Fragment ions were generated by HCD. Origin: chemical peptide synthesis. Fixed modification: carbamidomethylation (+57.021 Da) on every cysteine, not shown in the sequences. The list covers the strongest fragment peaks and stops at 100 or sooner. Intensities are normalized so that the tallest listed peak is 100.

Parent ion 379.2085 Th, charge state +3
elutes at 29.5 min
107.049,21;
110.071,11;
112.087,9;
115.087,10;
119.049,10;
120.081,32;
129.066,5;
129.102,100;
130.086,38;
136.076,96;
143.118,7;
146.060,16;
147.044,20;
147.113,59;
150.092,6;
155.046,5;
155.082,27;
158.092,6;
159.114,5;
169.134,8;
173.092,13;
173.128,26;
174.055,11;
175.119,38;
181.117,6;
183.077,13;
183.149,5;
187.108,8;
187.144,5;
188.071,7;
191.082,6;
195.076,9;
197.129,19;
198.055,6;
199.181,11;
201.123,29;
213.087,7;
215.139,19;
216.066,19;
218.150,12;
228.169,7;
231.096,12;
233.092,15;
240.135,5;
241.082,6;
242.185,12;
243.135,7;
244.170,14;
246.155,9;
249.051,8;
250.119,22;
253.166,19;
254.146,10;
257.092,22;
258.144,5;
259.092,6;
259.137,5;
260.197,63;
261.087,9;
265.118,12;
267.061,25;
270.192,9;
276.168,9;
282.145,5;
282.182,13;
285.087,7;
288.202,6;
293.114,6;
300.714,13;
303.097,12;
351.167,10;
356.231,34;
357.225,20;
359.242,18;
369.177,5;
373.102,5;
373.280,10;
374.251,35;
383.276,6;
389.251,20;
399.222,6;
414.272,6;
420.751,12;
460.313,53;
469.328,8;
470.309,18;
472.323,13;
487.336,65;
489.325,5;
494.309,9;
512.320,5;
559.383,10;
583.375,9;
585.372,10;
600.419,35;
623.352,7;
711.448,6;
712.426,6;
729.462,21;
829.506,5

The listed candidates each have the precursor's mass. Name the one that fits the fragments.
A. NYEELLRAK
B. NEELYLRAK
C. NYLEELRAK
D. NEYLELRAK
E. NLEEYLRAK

A.

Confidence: high, 99%
Peak identities: 112.087 is Imm-R-NH3 | 129.102 is y1-H2O | 130.086 is y1-NH3 | 136.076 is Imm-Y | 147.113 is y1 | 201.123 is y2-NH3 | 218.150 is y2 | 244.170 is y4++ | 250.119 is a2 | 261.087 is b2-NH3 | 300.714 is y5++ | 356.231 is y6-H2O++ | 357.225 is y3-NH3 | 374.251 is y3 | 383.276 is internal-LLR | 420.751 is y7-H2O++ | 469.328 is y4-H2O | 470.309 is y4-NH3 | 487.336 is y4 | 512.320 is internal-ELLR | 600.419 is y5 | 711.448 is y6-H2O | 729.462 is y6